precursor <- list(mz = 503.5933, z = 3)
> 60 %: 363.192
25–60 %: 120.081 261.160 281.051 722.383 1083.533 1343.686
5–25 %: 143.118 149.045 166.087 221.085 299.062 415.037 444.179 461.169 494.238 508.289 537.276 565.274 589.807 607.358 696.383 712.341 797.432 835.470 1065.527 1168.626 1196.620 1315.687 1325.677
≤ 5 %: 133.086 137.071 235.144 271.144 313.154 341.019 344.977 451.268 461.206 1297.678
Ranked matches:
- RYSSAFTNRIFF: 99%
Modified residues: none
Elemental formula: C71H101N19O18
Precursor error: +0.6 ppm
Explained intensity: 44%
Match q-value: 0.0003
From protein: Dolichyl-diphosphooligosaccharide--protein glycosyltransferase subunit MAGT1 (MAGT1, Q9H0U3)
Precursor neutral mass: 1507.758 Da
Matched peaks: y1 = 166.087 | y2 = 313.154 | y5 = 696.383 | y6 = 797.432 | b4 = 494.238 | b5 = 565.274 | b6 = 712.341 | b9 = 1083.533 | b10 = 1196.620 | b11 = 1343.686 | b9-H2O = 1065.527 | b10-H2O²⁺ = 589.807 | b11-H2O = 1325.677 | a5 = 537.276 | a10 = 1168.626 | a11 = 1315.687 | immonium F = 120.081
Probably co-isolated: GLLDVGLRY (2+), giving y3 = 451.268 | y4 = 508.289 | y5 = 607.358 | y6 = 722.383 | y7 = 835.470

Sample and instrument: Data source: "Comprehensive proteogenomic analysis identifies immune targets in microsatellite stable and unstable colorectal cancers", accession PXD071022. This one is from Homo sapiens. Experimental condition: material: primary tumor tissue (colon); clinical group: mucinous adenocarcinoma; extract: HLA class I peptides (W6/32 immunoprecipitation). Note that the peptides were measured with no protease digestion. The experiment used Orbitrap Ascend as its mass spectrometer.